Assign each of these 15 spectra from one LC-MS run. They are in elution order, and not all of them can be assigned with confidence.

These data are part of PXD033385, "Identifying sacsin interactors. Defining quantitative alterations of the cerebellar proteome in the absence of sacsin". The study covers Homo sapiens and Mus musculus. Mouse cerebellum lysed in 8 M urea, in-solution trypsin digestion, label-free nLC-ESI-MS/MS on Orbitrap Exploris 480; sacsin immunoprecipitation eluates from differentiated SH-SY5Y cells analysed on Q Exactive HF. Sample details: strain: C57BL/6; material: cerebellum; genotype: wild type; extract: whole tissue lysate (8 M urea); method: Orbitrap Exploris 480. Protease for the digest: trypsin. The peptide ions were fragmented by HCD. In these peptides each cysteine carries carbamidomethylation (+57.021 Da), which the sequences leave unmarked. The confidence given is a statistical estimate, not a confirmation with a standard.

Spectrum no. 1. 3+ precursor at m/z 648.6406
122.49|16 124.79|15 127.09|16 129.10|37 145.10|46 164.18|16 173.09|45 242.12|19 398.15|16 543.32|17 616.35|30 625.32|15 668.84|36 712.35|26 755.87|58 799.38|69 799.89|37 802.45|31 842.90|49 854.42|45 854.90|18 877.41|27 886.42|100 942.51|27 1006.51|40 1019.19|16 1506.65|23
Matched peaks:
- y1-H2O, 129.10
- a2, 145.10
- b2, 173.09
- b3-H2O, 242.12
- y6, 616.35
- y13++, 625.32
- y14++, 668.84
- y15++, 712.35
- y16++, 755.87
- y17++, 799.38
- y8, 802.45
- y18++, 842.90
- y19-CH4SO++, 854.42
- y19-H2O++, 877.41
- y19++, 886.42
- y10-CH4SO, 942.51
- y10, 1006.51
Sequence: ATSSSSSSSGVGM(ox)SVGQGR(me)GK [80%]

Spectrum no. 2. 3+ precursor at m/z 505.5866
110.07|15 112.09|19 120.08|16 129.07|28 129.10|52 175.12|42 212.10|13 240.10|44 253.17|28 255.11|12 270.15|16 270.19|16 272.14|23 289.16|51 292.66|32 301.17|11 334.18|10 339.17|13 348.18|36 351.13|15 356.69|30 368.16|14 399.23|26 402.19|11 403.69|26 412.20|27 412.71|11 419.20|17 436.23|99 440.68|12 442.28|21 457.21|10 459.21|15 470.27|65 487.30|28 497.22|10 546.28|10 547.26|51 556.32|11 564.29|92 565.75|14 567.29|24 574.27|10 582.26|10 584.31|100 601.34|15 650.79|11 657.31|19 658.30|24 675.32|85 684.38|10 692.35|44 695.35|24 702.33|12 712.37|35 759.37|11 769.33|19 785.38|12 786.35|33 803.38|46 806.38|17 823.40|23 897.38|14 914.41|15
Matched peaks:
- Imm-R-NH3, 112.09
- Imm-F, 120.08
- y1, 175.12
- internal QQ(-nh3)-CO, 212.10
- internal QQ(-nh3), 240.10
- b2-NH3, 253.17
- b2, 270.19
- y2-NH3, 272.14
- y2, 289.16
- b5++, 292.66
- b6-NH3++, 348.18
- b6++, 356.69
- internal QQ(-nh3)Q, 368.16
- b3, 399.23
- y6++, 402.19
- b7-NH3++, 403.69
- b7++, 412.20
- y3-NH3, 419.20
- y3, 436.23
- a4, 442.28
- b4, 470.27
- y4-H2O, 546.28
- y4-NH3, 547.26
- a5, 556.32
- y4, 564.29
- b5-NH3, 567.29
- b5, 584.31
- y5-NH3, 675.32
- a6, 684.38
- y5, 692.35
- b6-NH3, 695.35
- b6, 712.37
- y6-NH3, 786.35
- y6, 803.38
- b7-NH3, 806.38
- b7, 823.40
- y7-NH3, 914.41
Sequence: LREANQQ(-nh3)QQFNR [70%] or LREANQQQ(-nh3)QFNR [5%]

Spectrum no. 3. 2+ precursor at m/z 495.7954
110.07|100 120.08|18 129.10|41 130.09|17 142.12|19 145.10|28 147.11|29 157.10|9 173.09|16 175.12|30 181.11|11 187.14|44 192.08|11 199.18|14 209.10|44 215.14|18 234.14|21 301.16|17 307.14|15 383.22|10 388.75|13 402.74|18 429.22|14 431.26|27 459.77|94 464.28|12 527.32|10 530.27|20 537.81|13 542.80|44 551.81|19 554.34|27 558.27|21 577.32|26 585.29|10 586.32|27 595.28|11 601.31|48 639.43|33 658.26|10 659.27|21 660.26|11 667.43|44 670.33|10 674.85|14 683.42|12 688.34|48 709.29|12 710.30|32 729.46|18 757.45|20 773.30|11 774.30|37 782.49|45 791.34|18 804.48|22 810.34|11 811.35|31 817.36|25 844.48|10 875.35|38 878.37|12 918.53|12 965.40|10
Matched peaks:
- Imm-H, 110.07
- y1-H2O, 129.10
- y1-NH3, 130.09
- y1, 147.11
- a2, 181.11
- b2, 209.10
- y2, 234.14
- b4, 464.28
- y5, 527.32
- y6, 683.42
- a7, 729.46
- b7, 757.45
- y7, 782.49
- b8, 844.48
Sequence: AHVRPPVSK [99%]
Share of listed intensity explained: 25%; Cleavages seen: 5 of 8; Cleavage: one end was not made by the enzyme

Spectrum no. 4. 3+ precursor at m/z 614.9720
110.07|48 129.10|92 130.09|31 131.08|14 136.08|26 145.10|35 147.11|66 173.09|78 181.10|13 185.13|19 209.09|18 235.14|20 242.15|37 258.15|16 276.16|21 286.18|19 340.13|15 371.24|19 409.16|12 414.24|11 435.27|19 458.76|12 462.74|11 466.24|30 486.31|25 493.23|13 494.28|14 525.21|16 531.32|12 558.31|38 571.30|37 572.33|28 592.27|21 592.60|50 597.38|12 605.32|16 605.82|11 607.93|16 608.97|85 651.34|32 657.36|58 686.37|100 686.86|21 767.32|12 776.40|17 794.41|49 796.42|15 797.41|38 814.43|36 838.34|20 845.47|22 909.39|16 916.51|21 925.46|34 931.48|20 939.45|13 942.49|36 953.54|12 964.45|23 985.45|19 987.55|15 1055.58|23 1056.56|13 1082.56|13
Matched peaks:
- y1-H2O, 129.10
- y1-NH3, 130.09
- y1, 147.11
- b2-NH3, 209.09
- b3-NH3, 340.13
- y8-H2O++, 414.24
- y9++, 458.76
- y10++, 494.28
- b5-NH3, 525.21
- y5, 531.32
- y12++, 558.31
- p-H2O+++, 608.97
- y14++, 651.34
- y15++, 686.86
- b8-H2O, 767.32
- y8, 845.47
- b10-H2O, 909.39
- y9, 916.51
- y10, 987.55
Sequence: QPMNAADGAAAGEKN(deam)GLVK [85%]
Share of listed intensity explained: 31%; Cleavages seen: 8 of 18; Protein's organism: Mus musculus

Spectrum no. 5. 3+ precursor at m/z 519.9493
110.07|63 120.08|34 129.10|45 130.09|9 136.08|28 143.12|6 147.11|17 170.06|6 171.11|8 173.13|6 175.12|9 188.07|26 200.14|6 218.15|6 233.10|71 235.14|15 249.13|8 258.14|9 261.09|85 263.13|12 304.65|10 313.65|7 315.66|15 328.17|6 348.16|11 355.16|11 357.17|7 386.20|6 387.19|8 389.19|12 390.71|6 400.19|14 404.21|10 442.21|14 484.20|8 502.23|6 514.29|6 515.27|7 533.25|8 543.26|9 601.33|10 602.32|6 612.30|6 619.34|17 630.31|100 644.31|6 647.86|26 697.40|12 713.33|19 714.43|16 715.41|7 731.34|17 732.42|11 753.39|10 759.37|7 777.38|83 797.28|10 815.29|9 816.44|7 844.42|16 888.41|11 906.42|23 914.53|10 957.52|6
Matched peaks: no assignments
Sequence: no peptide assigned

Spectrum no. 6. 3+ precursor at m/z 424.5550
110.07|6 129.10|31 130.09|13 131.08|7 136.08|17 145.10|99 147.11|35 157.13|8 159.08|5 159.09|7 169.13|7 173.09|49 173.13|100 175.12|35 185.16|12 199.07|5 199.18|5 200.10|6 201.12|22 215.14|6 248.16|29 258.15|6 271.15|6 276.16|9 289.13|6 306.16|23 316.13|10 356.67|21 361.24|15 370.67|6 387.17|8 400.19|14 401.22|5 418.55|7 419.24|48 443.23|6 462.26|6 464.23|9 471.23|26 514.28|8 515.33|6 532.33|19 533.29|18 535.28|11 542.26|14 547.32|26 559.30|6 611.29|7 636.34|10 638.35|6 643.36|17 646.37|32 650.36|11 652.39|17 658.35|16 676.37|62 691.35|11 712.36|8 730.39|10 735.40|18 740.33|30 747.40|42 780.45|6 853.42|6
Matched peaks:
- y1, 175.12
- b2, 271.15
- y2-NH3, 289.13
- y2, 306.16
- b7++, 370.67
- b3, 400.19
- y7++, 401.22
- p-H2O+++, 418.55
- y3, 419.24
- a4, 443.23
- b4, 471.23
- y4, 532.33
- b5, 542.26
- b6-H2O, 611.29
- y5, 643.36
- y6, 730.39
- b7, 740.33
- b8, 853.42
Sequence: NREAASE(-h2o)LLMR [45%] or NREAAS(-h2o)ELLMR [40%]
Protein's organism: Mus musculus

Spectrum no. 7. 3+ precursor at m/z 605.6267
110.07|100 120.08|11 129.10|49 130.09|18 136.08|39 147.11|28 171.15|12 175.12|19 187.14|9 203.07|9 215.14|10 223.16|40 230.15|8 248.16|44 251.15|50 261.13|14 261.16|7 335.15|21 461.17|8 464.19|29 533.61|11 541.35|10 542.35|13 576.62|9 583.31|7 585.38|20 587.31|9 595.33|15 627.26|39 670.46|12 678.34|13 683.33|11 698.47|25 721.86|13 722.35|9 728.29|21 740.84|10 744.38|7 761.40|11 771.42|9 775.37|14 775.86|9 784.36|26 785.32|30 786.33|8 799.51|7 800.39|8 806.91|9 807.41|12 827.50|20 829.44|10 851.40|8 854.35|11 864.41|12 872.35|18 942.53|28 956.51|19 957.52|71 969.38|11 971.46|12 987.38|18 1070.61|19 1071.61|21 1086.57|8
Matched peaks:
- Imm-Y, 136.08
- y1, 175.12
- a2, 187.14
- b2, 215.14
- y2, 335.15
- y3, 464.19
- b5, 585.38
- y4, 627.26
- a6, 670.46
- b6, 698.47
- y5, 728.29
- y6, 785.32
- a7, 799.51
- b7, 827.50
- y7-H2O, 854.35
- y7, 872.35
- b8, 942.53
- y8-H2O, 969.38
- y8, 987.38
- b10, 1086.57
Sequence: ITRLTLEDSGTYECR as its M+1 isotope [90%]
Share of listed intensity explained: 33%; Cleavages seen: 11 of 14

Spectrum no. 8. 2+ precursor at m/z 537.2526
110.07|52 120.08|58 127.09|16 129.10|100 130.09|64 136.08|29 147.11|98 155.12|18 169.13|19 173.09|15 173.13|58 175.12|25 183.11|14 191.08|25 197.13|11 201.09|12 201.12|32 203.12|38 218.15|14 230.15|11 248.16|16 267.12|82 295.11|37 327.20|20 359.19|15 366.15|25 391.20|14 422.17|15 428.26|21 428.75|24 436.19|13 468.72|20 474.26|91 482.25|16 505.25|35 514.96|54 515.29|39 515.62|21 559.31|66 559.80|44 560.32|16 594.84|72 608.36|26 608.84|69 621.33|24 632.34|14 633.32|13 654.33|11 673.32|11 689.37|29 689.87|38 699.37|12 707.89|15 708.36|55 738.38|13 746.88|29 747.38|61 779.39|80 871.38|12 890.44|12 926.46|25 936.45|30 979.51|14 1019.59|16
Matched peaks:
- Imm-F, 120.08
- y1-H2O, 129.10
- y1-NH3, 130.09
- y1, 147.11
- y2-H2O, 230.15
- y2, 248.16
- a2, 267.12
- b2, 295.11
- y3-H2O, 359.19
- b3, 366.15
- y4, 474.26
- p-CH4SO++, 505.25
- y5, 621.33
- y6, 708.36
- y7, 779.39
- y8, 926.46
Sequence: M(ox)FASFPT(fo)TK [85%]
Share of listed intensity explained: 39%; Cleavages seen: 7 of 8

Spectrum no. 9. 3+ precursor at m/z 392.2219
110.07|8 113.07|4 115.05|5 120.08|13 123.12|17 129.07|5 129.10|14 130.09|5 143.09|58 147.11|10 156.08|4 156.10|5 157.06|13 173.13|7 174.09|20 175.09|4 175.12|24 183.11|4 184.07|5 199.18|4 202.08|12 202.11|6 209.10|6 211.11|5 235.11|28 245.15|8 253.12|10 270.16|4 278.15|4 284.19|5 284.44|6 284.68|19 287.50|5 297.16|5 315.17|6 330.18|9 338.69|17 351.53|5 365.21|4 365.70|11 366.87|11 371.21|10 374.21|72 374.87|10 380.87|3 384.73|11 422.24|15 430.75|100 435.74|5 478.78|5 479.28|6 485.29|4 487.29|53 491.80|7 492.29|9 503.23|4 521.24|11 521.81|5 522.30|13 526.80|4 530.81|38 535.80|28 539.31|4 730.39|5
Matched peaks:
- Imm-H, 110.07
- a2, 174.09
- a2 isotope, 175.09
- y1, 175.12
- b2-H2O, 184.07
- b2, 202.08
- internal AH, 209.10
- y4++, 270.16
- y7+++, 287.50
- b3-H2O, 297.16
- b3, 315.17
- y5-NH3++, 330.18
- y5++, 338.69
- internal AHR, 365.21
- y6-NH3++, 365.70
- y6++, 374.21
- y7-NH3++, 422.24
- y7++, 430.75
- y8-NH3++, 478.78
- y8-NH3++ isotope, 479.28
- y8++, 487.29
- y9-H2O++, 521.81
- y9++, 530.81
- y4, 539.31
- y6-NH3, 730.39
Sequence: NSLIAHAHRR [99%]
Share of listed intensity explained: 53%; Cleavages seen: 7 of 9; Cleavage: one end was not made by the enzyme

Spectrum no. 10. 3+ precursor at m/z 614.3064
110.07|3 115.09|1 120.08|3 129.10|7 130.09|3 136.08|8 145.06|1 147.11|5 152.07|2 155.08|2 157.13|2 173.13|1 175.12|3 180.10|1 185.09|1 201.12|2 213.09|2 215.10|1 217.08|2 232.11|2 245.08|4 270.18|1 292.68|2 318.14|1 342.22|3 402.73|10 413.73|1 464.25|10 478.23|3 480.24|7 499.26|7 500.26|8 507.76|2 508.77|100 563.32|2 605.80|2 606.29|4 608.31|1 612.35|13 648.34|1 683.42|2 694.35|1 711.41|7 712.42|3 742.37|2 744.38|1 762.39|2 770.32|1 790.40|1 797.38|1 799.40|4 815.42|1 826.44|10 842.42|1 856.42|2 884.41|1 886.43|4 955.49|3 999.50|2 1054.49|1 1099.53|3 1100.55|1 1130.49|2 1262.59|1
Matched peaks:
- y1-H2O, 129.10
- y1-NH3, 130.09
- Imm-Y, 136.08
- y1, 147.11
- y4-NH3++, 232.11
- b8++, 413.73
- y4, 480.24
- b5, 499.26
- p-H2O+++, 608.31
- b6, 612.35
- a7, 683.42
- b7, 711.41
- y6, 742.37
- y7, 799.40
- b8, 826.44
- y8, 886.43
- b9, 955.49
- b11, 1099.53
- y10, 1130.49
- b12, 1262.59
Sequence: AGRVDLVDESGYVP(ox)GYK [60%]

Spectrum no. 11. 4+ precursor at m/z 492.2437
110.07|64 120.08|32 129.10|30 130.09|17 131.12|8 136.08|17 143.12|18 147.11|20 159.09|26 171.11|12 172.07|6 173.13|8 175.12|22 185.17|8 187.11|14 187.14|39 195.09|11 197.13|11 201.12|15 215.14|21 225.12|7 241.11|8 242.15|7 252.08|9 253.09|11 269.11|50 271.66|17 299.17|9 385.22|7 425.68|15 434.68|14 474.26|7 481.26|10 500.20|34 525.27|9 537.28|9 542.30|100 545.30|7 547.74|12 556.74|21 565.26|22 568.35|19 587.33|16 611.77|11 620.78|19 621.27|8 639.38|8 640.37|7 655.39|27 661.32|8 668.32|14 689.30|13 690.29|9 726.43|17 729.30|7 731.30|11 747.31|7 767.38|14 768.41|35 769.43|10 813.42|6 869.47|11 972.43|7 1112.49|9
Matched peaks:
- Imm-H, 110.07
- Imm-F, 120.08
- internal LG-CO, 143.12
- internal LG, 171.11
- y1, 175.12
- a2, 241.11
- internal IQ, 242.15
- internal HD, 253.09
- b2, 269.11
- y5++, 271.66
- y3-NH3, 385.22
- b8++, 500.20
- y5, 542.30
- b9-H2O++, 547.74
- b9++, 556.74
- b10-H2O++, 611.77
- b10++, 620.78
- y6, 655.39
- y7, 726.43
- b6-H2O, 729.30
- b6, 747.31
- b9, 1112.49
Sequence: MHTTFEHDIQALGT(-h2o)QVR [85%]
Share of listed intensity explained: 48%; Cleavages seen: 8 of 16

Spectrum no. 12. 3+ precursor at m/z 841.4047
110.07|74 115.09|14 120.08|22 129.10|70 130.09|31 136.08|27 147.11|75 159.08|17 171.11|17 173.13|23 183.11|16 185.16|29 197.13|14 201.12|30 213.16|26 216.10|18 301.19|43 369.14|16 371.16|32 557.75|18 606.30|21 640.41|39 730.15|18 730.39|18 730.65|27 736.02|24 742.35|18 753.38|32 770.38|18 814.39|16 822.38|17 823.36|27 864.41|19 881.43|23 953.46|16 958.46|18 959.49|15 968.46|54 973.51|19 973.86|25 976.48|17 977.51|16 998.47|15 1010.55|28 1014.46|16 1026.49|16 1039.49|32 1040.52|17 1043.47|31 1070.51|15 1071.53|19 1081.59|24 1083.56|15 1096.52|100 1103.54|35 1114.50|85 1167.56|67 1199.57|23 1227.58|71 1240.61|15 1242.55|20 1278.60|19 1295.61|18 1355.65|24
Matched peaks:
- Imm-F, 120.08
- y1-H2O, 129.10
- y1-NH3, 130.09
- y1, 147.11
- internal AS, 159.08
- a2, 201.12
- internal SQ, 216.10
- b10++, 557.75
- y6, 606.30
- b14++, 742.35
- y7, 753.38
- y8-NH3, 864.41
- y8, 881.43
- y9, 968.46
- b19-H2O++, 1014.46
- y20++, 1026.49
- y10, 1039.49
- b9, 1043.47
- y11, 1096.52
- b10, 1114.50
- y12, 1167.56
- b11, 1227.58
- y13-NH3, 1278.60
- y13, 1295.61
- b12, 1355.65
Sequence: LS(fo)ELDDRADALQAGASQFETSAAK [45%] or (fo)-LSELDDRADALQAGASQFETSAAK [15%]

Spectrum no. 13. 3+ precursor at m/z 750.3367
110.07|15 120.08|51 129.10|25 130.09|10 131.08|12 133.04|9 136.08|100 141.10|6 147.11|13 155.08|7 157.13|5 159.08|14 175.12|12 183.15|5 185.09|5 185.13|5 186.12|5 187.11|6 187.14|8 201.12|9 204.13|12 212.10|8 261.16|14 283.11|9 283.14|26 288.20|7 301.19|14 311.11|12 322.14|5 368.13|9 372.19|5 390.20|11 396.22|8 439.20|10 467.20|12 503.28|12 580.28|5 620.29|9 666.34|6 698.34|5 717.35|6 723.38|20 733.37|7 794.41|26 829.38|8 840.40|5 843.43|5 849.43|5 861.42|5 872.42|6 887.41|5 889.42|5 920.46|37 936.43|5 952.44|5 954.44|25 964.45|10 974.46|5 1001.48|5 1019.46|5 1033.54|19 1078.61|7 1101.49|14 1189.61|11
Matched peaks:
- Imm-F, 120.08
- y1-H2O, 129.10
- y1-NH3, 130.09
- y3++, 131.08
- Imm-C(cam), 133.04
- Imm-Y, 136.08
- y1, 147.11
- internal PG, 155.08
- b2, 159.08
- y2-H2O, 186.12
- y2-NH3, 187.11
- y2, 204.13
- y3, 261.16
- internal PGQ, 283.14
- b3, 322.14
- y4-H2O, 372.19
- y4, 390.20
- internal PGQI, 396.22
- y5, 503.28
- y6, 666.34
- b7, 717.35
- y7, 723.38
- y8, 794.41
- b9, 887.41
- y9-H2O, 936.43
- y9, 954.44
- y18++, 964.45
- b10, 1001.48
- y10, 1101.49
Sequence: SAYPGQIT(-h2o)SNM(ox)FCAGYLEGGK [50%] or SAYPGQITS(-h2o)NM(ox)FCAGYLEGGK [30%] or SAYP(ox)GQIT(-h2o)SNMFCAGYLEGGK [10%]
Protein's organism: Bos taurus

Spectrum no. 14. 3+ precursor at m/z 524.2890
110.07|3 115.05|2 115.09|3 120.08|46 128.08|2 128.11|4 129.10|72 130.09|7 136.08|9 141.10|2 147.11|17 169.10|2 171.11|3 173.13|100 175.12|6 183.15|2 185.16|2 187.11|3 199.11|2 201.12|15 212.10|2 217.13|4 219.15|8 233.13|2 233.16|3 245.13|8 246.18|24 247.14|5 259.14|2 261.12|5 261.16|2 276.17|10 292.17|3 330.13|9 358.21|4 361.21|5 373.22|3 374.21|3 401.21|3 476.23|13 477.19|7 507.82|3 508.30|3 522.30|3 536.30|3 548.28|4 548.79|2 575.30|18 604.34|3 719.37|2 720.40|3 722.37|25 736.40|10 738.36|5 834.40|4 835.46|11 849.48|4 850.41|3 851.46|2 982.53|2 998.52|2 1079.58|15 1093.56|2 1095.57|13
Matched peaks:
- Imm-F, 120.08
- y1-H2O, 129.10
- y1-NH3, 130.09
- y1, 147.11
- a2, 173.13
- b2, 201.12
- internal FV-CO, 219.15
- internal P(ox)F-CO, 233.13
- internal IF-CO, 233.16
- y2, 246.18
- internal FV, 247.14
- internal P(ox)F, 261.12
- internal IF, 261.16
- internal FK, 276.17
- internal VDD, 330.13
- y3, 361.21
- internal P(ox)FI, 374.21
- y4, 476.23
- y9++, 548.28
- y5, 575.30
- b6-NH3, 719.37
- y6, 722.37
- b6, 736.40
- y7, 835.46
- b7, 849.48
- y8, 982.53
- y9, 1095.57
Sequence: SIFKP(ox)FIFVDDVK [70%]

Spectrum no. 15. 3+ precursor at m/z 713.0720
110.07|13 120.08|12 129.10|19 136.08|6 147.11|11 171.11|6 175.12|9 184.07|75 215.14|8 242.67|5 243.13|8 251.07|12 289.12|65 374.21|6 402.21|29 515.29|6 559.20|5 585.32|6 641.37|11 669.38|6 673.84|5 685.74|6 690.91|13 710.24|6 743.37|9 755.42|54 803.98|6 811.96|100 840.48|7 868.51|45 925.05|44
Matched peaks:
- y1, 175.12
- internal LE-CO, 215.14
- internal LE, 243.13
- b2, 289.12
- a3, 374.21
- b3, 402.21
- b4, 515.29
- y11++, 641.37
- y12++, 690.91
- y13++, 755.42
- y14++, 811.96
- y15++, 868.51
- y16++, 925.05
Sequence: (fo)-LM(ox)LLLEVISGERLPKPER [35%]